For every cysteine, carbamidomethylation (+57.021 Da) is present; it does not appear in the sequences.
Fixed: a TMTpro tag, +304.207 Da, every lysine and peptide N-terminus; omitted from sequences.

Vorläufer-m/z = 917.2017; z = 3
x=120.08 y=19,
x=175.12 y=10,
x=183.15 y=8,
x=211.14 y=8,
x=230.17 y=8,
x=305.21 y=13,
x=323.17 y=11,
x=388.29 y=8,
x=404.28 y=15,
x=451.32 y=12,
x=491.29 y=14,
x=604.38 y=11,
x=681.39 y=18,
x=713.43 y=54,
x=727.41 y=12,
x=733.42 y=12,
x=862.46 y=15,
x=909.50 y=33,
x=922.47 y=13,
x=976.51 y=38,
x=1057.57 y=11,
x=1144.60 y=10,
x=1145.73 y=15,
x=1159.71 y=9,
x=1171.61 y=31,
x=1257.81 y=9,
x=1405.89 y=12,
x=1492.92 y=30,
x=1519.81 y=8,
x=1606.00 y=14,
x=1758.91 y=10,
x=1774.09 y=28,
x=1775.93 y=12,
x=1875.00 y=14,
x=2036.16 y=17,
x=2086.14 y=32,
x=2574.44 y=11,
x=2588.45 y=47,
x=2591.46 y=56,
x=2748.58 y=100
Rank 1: WIEENPALSFLKPGILTGR
Probability: 0.99
Molecular formula: C116[13C]14H207N27[15N]4O33 | Calculated monoisotopic mass: 2748.5824 Da | Matched intensity: 37% | Bonds covered: 11 of 18 | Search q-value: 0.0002 | Observed mass: 2748.583 Da
Assigned peaks: 713.43 is y7 | 976.51 is b5 | 1492.92 is y11 | 1774.09 is y14 | 120.08 is imm. F | 862.46 is b4 | 1145.73 is y8 | 491.29 is b1 | 1606.00 is y12 | 305.21 is cleaved tag | 733.42 is b3 | 1405.89 is y10 | 604.38 is b2 | 1144.60 is b7 | 175.12 is y1

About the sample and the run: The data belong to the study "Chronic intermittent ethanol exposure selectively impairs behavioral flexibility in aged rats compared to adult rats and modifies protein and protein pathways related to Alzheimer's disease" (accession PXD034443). Sample: Rattus norvegicus. Sample details: material: hippocampus; time: aged (70 weeks old at start); tmt mix: ethanol gavage and water gavage rats; fraction: 21. Enzyme used for proteolysis: trypsin. Spectra from Q Exactive HF.